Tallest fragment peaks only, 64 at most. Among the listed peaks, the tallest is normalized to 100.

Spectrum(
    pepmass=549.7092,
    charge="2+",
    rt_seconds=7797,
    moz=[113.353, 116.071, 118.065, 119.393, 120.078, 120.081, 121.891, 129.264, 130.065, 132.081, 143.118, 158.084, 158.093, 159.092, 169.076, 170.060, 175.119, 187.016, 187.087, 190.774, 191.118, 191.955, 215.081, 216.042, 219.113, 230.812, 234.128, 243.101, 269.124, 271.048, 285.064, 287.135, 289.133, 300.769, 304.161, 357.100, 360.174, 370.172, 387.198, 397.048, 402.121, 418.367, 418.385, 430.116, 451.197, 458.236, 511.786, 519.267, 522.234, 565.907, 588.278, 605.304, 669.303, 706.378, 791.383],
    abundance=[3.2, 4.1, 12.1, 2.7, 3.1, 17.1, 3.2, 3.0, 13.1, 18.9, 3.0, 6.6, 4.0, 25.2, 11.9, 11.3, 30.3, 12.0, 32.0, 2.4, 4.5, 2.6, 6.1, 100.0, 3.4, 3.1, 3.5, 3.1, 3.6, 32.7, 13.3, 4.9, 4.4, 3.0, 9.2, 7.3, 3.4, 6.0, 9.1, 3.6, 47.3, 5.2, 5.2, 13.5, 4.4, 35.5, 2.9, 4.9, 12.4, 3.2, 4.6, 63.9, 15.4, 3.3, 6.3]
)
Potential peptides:
1) Y(ph)WFAM(ox)ER, probability 95%
Chemical formula: C48H64N11O15PS
Error: -0.3 ppm
Explained intensity: 60%
Cleavages seen: 5 of 6
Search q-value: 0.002
Protein match: V-type proton ATPase subunit S1 (Atp6ap1, Q9R1Q9)
Location: 332-338
Observed mass: 1097.404 Da
Order not shown by the fragments: Y1-W2
Fragment matches:
- y(1), 175.12
- y(2), 304.16
- y(3), 451.20
- y(4), 522.23
- y(5), 669.30
- b(2), 430.12
- y(1)-NH3, 158.09
- y(2)-NH3, 287.14
- y(3)-CH4SO, 387.20
- y(4)-CH4SO, 458.24
- y(5)-CH4SO, 605.30
- y(6)-CH4SO, 791.38
- a(1), 216.04
- a(2), 402.12
- internal FA-CO, 191.12
- internal FA, 219.11
- F immonium, 120.08
- W immonium, 159.09

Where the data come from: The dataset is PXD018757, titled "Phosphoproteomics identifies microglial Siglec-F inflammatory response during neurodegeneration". Species of origin: Mus musculus. Sample details: method: TMT labelled, phosphopeptide enrichment, LC-MS/MS; extract: phosphotyrosine enrichment. The digest was prepared with trypsin. Fragmented by HCD.